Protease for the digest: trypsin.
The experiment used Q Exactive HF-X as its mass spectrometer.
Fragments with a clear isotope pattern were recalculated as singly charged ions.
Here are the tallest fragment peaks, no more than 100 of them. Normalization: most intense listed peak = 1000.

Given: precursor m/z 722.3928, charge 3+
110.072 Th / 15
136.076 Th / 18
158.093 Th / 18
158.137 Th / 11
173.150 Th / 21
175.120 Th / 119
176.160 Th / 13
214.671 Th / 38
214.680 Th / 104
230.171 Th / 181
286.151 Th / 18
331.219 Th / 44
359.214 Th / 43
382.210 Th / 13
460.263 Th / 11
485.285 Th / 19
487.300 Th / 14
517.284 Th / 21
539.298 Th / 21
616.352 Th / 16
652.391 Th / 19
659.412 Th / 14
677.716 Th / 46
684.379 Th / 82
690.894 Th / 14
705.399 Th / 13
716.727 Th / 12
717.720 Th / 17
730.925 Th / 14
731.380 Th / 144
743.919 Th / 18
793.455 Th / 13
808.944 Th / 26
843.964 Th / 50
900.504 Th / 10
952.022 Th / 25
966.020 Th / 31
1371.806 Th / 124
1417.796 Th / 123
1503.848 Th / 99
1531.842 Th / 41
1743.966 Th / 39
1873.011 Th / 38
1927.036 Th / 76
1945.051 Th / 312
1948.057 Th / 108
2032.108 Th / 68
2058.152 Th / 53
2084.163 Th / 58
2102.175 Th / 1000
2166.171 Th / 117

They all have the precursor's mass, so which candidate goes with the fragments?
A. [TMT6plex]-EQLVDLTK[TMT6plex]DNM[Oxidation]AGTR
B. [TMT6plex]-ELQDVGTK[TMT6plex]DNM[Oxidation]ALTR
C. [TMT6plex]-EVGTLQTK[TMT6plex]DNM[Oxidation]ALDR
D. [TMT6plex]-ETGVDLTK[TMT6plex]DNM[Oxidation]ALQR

Best fit: D

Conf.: 99%
Fragment annotation: 158.093 -> y1-NH3 | 175.120 -> y1 | 230.171 -> cleaved tag | 286.151 -> y2-NH3 | 331.219 -> a1 | 359.214 -> b1 | 460.263 -> b2 | 487.300 -> y4 | 517.284 -> b3 | 616.352 -> b4 | 684.379 -> y6-CH4SO | 731.380 -> b5 | 1417.796 -> b9 | 1503.848 -> a10 | 1531.842 -> b10